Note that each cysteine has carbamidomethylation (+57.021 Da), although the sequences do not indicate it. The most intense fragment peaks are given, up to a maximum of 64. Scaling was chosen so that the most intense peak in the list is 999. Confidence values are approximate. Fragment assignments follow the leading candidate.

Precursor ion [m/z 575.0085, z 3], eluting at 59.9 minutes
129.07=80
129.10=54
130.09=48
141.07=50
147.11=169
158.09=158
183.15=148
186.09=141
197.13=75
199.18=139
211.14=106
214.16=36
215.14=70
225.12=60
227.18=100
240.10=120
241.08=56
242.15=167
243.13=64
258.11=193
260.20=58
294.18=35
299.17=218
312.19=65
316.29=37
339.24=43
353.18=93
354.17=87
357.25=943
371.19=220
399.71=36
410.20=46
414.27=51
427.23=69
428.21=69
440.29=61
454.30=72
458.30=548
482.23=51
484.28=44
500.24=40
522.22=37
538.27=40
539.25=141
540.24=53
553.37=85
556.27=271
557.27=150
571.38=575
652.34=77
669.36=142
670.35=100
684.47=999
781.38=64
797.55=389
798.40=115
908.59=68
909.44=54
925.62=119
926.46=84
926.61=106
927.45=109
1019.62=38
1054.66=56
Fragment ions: y1 +K (147.11); y2 +I (260.20); y3 +P (357.25); y4 +T (458.30); y5 +I (571.38); y6 +I (684.47); y7 +I (797.55); y9 +Q(+0.98)Q (1054.66); b2 +NA (186.09); b3 +L (299.17); b4 +Q (427.23); b5 +E (556.27); b6 +L (669.36); b7 +Q(+0.98) (798.40); b8 +Q (926.46); y1-H2O (129.10); y1-NH3 (130.09); y3-H2O (339.24); y4-H2O (440.29); y5-H2O (553.37); y8-NH3 (908.59); y8-H2O^2+ (454.30); b4-NH3 (410.20); b5-H2O (538.27); b5-NH3 (539.25); b6-NH3 (652.34); b7-NH3 (781.38); b8-NH3 (909.44); a2 (158.09); internal PI-CO (183.15); internal IT-H2O (197.13); internal II-CO (199.18); internal PI (211.14); internal LQ-CO (214.16); internal IT (215.14); internal EL-H2O (225.12); internal II (227.18); internal QE-H2O (240.10); internal LQ (242.15); internal EL (243.13); internal QE (258.11); internal ITP-H2O (294.18); internal ITP (312.19); internal LQE-H2O (353.18); internal LQE (371.19); internal LQEL (484.28); internal QELQ(+0.98) (500.24)
Sequence: NALQELQ(+0.98)QIIITPIK
ID confidence: 0.98
Mods: deamidation on Q7; Chemical formula: C78H135N19O24; Calculated mass: 1721.9927 Da; Protein's organism: Homo sapiens; Neutral mass: 1722.004 Da

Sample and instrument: Sample: Homo sapiens. Proteins were proteolysed with trypsin. Peptides were fragmented with HCD.